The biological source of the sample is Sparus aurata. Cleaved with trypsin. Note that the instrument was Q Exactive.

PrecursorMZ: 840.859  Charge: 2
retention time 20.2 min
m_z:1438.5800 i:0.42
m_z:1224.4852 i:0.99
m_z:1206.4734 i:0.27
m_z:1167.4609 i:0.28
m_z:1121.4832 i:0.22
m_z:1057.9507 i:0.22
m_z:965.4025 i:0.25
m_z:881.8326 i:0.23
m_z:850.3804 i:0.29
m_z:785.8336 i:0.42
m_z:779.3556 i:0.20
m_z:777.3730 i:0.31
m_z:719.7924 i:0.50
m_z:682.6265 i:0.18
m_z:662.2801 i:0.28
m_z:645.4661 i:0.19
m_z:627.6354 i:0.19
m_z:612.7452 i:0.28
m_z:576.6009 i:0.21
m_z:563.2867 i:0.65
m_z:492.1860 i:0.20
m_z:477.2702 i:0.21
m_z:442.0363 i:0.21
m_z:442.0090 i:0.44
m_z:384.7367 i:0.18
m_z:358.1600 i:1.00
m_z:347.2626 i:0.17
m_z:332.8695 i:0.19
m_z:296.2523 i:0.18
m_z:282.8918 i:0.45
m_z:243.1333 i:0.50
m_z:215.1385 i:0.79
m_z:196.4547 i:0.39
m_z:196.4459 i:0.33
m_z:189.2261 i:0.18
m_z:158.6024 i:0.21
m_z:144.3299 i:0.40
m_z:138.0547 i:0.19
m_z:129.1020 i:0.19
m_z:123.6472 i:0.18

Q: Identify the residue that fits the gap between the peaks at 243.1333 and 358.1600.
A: It works out to 115.0267, which fits aspartate (D) (residue mass 115.0269).

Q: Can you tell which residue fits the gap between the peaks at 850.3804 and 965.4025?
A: Here the gap is 115.0221, a match for aspartate (D) with its residue mass of 115.0269.

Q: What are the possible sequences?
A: IEDVGSDDEEDSKDK
Match confidence: confident

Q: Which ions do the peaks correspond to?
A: 358.1600 [b(3)] | 1224.4852 [y(11)] | 215.1385 [a(2)] | 243.1333 [b(2)] | 719.7924 [y(13)++] | 1438.5800 [y(13)] | 850.3804 [y(7)] | 662.2801 [y(12)++] | 1167.4609 [y(10)] | 612.7452 [y(11)++] | 1206.4734 [y(11)-H2O] | 965.4025 [y(8)] | 477.2702 [y(4)] | 129.1020 [y(1)-H2O]

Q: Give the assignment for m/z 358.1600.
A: The annotation at m/z 358.1600 is b(3), which stands for the first 3 residues (IED), charge 1+.

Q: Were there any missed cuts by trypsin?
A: 1: after K13.